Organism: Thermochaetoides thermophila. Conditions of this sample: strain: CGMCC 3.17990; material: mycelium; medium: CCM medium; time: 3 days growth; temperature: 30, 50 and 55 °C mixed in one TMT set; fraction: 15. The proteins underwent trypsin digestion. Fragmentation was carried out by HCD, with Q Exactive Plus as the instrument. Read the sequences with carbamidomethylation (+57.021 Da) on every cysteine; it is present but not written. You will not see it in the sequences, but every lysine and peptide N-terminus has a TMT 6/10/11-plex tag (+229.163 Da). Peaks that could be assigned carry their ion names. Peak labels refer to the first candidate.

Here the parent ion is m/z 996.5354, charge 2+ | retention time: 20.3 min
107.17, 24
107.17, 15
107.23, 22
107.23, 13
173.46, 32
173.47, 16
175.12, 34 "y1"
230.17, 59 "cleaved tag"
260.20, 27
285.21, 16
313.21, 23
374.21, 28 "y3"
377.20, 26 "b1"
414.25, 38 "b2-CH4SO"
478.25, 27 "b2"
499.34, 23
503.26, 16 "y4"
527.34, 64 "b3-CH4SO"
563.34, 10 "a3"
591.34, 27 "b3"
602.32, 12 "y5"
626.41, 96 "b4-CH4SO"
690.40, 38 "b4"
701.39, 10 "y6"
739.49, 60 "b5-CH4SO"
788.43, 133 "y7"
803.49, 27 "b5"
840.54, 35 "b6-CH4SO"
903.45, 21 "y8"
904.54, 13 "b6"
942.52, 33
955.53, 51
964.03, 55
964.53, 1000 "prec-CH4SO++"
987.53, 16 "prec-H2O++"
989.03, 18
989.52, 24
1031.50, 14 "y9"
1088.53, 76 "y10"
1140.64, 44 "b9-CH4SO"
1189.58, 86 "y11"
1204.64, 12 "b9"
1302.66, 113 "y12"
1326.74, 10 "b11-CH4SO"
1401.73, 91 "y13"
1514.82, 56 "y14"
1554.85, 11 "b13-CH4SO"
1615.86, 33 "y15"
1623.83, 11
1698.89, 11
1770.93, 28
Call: M(ox)TIVLTGQDSVVEQAR (0.99)
Modified residues: oxidation on M1
Elemental formula: C81[13C]4H147N22[15N]O29S
Calculated mass: 1991.0560 Da
Mass error: +0.1 ppm
Explained intensity: 84%
Bonds covered: 14 of 15
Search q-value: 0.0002
From protein: Acetolactate synthase small subunit-like protein (CTHT_0008710, G0S046)
Neutral mass: 1991.056 Da
Order not shown by the fragments: Q14-A15